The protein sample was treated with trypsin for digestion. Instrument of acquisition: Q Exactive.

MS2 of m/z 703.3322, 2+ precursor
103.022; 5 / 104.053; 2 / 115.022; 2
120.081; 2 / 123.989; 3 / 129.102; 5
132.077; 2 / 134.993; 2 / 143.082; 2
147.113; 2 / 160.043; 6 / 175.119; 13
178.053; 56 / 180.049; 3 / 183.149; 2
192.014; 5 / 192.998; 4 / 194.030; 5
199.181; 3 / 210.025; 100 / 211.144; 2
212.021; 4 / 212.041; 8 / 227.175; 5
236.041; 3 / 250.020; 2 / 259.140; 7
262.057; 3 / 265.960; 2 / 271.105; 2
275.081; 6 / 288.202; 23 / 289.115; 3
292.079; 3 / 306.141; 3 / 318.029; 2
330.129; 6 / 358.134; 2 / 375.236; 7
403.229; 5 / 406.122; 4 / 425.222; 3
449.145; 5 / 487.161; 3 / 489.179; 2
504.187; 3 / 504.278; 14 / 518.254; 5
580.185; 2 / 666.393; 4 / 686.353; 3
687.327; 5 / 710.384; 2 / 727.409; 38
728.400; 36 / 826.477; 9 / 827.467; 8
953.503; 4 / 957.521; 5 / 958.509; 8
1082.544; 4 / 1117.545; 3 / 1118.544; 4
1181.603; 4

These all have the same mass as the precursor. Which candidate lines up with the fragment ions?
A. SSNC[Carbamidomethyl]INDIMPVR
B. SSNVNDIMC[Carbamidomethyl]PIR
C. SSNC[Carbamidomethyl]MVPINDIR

It is C, SSNC[Carbamidomethyl]MVPINDIR. b and y ions that find a matching peak: 5 for A, 4 for B and 10 for C.

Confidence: 99%
Ions assigned:
* 175.119 = y1
* 288.202 = y2
* 403.229 = y3
* 727.409 = y6
* 826.477 = y7
* 957.521 = y8
* 1117.545 = y9
* 289.115 = b3
* 449.145 = b4
* 580.185 = b5
* 710.384 = y6-NH3
* 271.105 = b3-H2O
* 406.122 = int(NC[Carbamidomethyl]M)
* 104.053 = Imm-M
* 1118.544 = y9 M+1